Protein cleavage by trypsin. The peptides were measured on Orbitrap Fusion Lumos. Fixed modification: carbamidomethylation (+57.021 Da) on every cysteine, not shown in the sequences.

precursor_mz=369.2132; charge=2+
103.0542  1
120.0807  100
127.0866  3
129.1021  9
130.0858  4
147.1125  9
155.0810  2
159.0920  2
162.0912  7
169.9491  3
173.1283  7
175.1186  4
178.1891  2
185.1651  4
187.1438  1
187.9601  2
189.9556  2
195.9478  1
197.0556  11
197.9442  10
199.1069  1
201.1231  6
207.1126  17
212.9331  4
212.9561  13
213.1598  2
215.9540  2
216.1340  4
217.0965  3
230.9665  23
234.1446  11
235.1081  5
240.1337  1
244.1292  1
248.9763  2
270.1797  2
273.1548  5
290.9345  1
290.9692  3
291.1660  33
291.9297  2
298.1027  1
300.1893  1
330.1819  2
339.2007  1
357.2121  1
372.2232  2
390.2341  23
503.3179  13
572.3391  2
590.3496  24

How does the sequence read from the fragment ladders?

The precursor at m/z 369.2132, charge 2+, has a neutral mass of 736.412 Da.

Take water plus a proton (19.018) as the start and read the y series from the C-terminus:
y1 147.1125: +128.0947 = K
y2 234.1446: +87.0321 = S
y3 291.1660: +57.0214 = G
y4 390.2341: +99.0681 = V
y5 503.3179: +113.0838 = L/I
y6 590.3496: +87.0317 = S
Step from the final y ion to the whole peptide (MH+): 147.07 = F

So the match is FSLVGSK, and its mass works out to 736.412 Da. The steps do not tell L from I, so the letters chosen there are not shown by the ladders.

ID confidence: confident, 99%
Assignments:
120.0807,imm F
129.1021,y1-H2O
130.0858,y1-NH3
147.1125,y1
173.1283,int SL-CO
185.1651,int LV-CO
201.1231,int SL
207.1126,a2
213.1598,int LV
216.1340,y2-H2O
217.0965,b2-H2O
234.1446,y2
235.1081,b2
244.1292,int VGS
270.1797,int LVG
273.1548,y3-H2O
291.1660,y3
300.1893,int SLV
330.1819,b3-H2O
357.2121,int SLVG
372.2232,y4-H2O
390.2341,y4
503.3179,y5
572.3391,y6-H2O
590.3496,y6